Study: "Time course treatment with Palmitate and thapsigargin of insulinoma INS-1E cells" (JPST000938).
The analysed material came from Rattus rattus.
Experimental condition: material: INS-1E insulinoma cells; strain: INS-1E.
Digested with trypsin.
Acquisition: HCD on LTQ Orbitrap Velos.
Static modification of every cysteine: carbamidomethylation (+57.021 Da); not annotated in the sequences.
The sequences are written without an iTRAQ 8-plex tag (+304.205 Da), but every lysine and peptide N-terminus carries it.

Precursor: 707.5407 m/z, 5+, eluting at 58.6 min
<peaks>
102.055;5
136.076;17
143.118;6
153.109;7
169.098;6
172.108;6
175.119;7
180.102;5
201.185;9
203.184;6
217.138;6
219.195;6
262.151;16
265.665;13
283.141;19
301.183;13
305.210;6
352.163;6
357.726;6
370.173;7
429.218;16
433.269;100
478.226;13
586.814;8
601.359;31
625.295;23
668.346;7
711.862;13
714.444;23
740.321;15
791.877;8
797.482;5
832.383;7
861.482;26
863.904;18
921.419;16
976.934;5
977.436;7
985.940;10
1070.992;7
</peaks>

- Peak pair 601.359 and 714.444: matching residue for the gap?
  A gap of 113.085 fits leucine or isoleucine (L/I), residue mass 113.084.

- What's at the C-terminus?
  That is arginine (R).

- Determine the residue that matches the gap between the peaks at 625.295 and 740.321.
  Gap 115.026: aspartate (D), residue mass 115.027.

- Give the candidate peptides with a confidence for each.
  * QPAIM[Oxidation]PGQSYGLEDGSCSYKDFSESR (confidence 0.99)

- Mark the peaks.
  b1	433.269
b3	601.359
b5	861.482
b4	714.444
y5	625.295
int PGQ	283.141
y12++	863.904
Imm-Y	136.076
y2	262.151
int PAIM[Oxidation]	429.218
y13++	921.419
y6	740.321
y9++	711.862
y4	478.226
y14++	985.940
y7++	586.814
y10++	791.877
int PGQS	370.173
y8++	668.346
y14-H2O++ isotope	977.436
y1	175.119
y16++	1070.992
int PA	169.098
tag ion	305.210
b5-CH4SO	797.482
Imm-E	102.055
y14-H2O++	976.934

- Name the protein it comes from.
  Heterogeneous nuclear ribonucleoprotein L (Hnrnpl, F1LQ48, Rattus norvegicus), residues 490 to 515; it is shared, with other genes numbering 1.